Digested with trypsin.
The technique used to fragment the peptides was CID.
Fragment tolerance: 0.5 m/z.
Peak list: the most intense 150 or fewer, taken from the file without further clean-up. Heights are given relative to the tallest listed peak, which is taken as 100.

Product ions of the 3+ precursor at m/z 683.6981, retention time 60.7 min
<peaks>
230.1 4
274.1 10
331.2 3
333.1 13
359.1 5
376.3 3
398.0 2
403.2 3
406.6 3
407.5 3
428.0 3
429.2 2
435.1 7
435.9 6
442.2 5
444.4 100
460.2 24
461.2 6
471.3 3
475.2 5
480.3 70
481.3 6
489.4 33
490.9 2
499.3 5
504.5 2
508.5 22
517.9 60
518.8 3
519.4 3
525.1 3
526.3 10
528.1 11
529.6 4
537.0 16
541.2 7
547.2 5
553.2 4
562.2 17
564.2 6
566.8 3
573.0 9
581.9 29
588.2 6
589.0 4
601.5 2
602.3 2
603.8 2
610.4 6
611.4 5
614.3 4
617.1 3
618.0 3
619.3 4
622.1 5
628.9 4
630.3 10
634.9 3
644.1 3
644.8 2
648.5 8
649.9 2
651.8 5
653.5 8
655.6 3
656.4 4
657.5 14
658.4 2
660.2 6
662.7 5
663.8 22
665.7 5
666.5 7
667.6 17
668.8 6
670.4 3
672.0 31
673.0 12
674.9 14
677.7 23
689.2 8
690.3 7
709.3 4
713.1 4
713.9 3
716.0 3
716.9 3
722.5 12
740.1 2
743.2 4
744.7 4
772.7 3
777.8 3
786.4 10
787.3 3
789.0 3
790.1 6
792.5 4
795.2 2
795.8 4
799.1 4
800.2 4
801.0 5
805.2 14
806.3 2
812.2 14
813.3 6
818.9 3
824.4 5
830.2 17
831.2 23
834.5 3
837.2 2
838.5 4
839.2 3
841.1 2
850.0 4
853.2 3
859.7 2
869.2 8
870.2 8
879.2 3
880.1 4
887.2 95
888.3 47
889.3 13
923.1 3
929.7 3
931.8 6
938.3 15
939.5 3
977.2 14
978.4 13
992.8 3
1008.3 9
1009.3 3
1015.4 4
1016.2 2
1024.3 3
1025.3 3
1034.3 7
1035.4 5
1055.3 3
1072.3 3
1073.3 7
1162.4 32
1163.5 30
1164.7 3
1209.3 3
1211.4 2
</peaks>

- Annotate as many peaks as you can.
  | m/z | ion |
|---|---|
| 444.4 | y8++ |
| 887.2 | y8 |
| 517.9 | b8++ |
| 489.4 | b7++ |
| 1162.4 | b9 |
| 672.0 | b11-H2O++ or y6-NH3 |
| 581.9 | b9++ |
| 460.2 | y4 |
| 677.7 | prec-H2O+++ |
| 508.5 | y9++ or b8-H2O++ |
| 830.2 | b6 |
| 537.0 | y10++ |
| 938.3 | b16++ |
| 812.2 | b6-H2O |
| 977.2 | b7 |
| 630.3 | b10++ |
| 274.1 | y2 |
| 786.4 | b13-H2O++ |
| 870.2 | y8-NH3 |
| 653.5 | y12++ |
| 689.2 | y6 |
| 1034.3 | b8 |
| 541.2 | b3 |
| 790.1 | y7 |
| 813.3 | b6-H2O 13C |
| 461.2 | y4 13C |
| 588.2 | y5 |
| 1035.4 | b8 13C |
| 1015.4 | y9 |
| 743.2 | b5 |
| 1072.3 | y10 |
| 1016.2 | y9 13C |

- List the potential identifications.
  [TMT6plex]-VLVDSSFGQPTTQGEVR
Reliability: secure, 99%